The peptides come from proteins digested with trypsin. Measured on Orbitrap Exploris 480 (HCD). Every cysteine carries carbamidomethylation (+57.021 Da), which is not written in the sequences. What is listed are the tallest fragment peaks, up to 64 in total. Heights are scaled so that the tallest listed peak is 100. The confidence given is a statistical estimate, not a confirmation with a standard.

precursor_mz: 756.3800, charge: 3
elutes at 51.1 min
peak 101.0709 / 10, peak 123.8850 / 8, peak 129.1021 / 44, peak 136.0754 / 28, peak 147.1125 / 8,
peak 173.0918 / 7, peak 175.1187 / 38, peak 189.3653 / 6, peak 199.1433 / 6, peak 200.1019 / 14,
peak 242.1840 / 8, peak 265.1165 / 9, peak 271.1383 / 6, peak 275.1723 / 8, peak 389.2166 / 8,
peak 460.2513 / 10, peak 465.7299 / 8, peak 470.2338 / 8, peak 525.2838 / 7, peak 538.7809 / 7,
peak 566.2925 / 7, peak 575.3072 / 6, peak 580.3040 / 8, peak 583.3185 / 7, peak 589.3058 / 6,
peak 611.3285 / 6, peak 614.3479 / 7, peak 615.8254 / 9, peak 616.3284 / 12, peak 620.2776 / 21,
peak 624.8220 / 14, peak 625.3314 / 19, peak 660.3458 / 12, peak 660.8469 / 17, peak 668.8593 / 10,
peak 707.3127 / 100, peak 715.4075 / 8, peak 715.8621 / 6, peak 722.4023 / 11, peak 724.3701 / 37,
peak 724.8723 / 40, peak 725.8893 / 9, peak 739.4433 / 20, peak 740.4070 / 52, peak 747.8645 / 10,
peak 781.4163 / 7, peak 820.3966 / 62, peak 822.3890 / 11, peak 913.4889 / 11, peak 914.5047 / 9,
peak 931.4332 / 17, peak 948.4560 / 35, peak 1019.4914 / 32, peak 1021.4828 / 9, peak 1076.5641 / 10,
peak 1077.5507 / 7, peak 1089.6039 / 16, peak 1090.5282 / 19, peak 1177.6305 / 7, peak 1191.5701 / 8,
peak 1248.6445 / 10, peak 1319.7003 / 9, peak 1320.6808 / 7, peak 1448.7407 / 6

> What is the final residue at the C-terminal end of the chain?
K = lysine.

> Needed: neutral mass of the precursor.
2266.118 Da; that is (m/z − 1.00728) times 3.

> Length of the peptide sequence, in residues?
The peptide has 21 residues.

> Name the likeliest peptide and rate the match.
LKKEN[Deamidated]GLEYTAAQISCANGAK
ID confidence: fairly high, 95%

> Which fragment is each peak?
101.0709 is imm. Q, 129.1021 is y1-H2O, 136.0754 is imm. Y, 147.1125 is y1, 173.0918 is TA internal, 200.1019 is AQ internal, 242.1840 is b2, 265.1165 is YT internal, 271.1383 is AAQ internal, 275.1723 is y3, 389.2166 is y4, 460.2513 is y5, 465.7299 is y9-H2O²⁺, 538.7809 is b9²⁺, 580.3040 is b10-H2O²⁺, 589.3058 is b10²⁺, 614.3479 is b5, 615.8254 is b11-H2O²⁺, 616.3284 is b11-H2O²⁺ 13C, 620.2776 is y6, 624.8220 is b11²⁺, 660.3458 is b12²⁺, 660.8469 is b12²⁺ 13C, 707.3127 is y7, 715.8621 is b13-NH3²⁺, 724.3701 is b13²⁺, 724.8723 is b13²⁺ 13C, 820.3966 is y8, 913.4889 is b8, 931.4332 is y9-NH3, 948.4560 is y9, 1019.4914 is y10, 1076.5641 is b9, 1090.5282 is y11, 1177.6305 is b10, 1191.5701 is y12, 1248.6445 is b11, 1319.7003 is b12

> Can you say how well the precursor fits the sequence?
The error is -3.6 ppm relative to the theoretical m/z of 756.3827.

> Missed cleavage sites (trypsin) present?
The enzyme failed to cut after K2 and K3, giving a count of 2.

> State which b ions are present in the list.
b2, b5, b8, b9, b10, b11, b12 and b13.